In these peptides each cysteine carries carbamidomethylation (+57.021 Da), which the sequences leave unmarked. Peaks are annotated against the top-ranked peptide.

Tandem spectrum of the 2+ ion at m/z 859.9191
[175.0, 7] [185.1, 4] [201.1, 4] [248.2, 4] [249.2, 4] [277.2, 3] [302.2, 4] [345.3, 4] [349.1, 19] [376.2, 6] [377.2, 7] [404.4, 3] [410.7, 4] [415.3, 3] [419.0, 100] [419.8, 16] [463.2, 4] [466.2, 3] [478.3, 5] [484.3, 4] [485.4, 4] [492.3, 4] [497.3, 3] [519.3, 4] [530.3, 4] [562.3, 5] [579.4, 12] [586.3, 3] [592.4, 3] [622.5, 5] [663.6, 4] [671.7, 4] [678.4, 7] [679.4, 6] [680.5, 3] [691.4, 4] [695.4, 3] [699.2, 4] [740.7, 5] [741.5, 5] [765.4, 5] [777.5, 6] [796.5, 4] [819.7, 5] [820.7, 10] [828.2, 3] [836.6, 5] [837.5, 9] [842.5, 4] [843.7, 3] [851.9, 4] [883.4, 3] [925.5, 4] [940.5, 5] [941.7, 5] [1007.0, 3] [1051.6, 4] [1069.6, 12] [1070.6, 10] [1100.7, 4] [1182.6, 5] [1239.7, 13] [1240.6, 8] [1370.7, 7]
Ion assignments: 248.2 [y2]; 349.1 [b3]; 377.2 [y3]; 463.2 [b4-NH3]; 478.3 [y4]; 519.3 [b5-H2O]; 562.3 [y5-NH3]; 579.4 [y5]; 678.4 [y6]; 777.5 [y7]; 925.5 [b8-NH3]; 940.5 [y8]; 1051.6 [y9-H2O]; 1069.6 [y9]; 1070.6 [y9 13C]; 1182.6 [y10]; 1239.7 [y11]; 1240.6 [y11 13C]; 1370.7 [y12]
Ranking:
#1 YGQMGIEYVVTTETK, probability 99%
Modifications: none
Formula: C76H119N17O26S
Calculated mass: 1717.8233 Da
Error: +0.2 ppm
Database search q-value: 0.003
Order not shown by the fragments: Y1-Q3, T14-K15

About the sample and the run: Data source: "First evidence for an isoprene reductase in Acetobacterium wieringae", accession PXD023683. The sample: organism: enrichment culture (Acetobacterium wieringae and Comamonas sp.); material: cells; medium: H2/bicarbonate minimal medium; treatment: isoprene; time: 10 days. The peptides result from digestion with trypsin. Fragmentation: HCD; instrument: Orbitrap Fusion Lumos. MS2 resolution: low (0.5 m/z tolerance).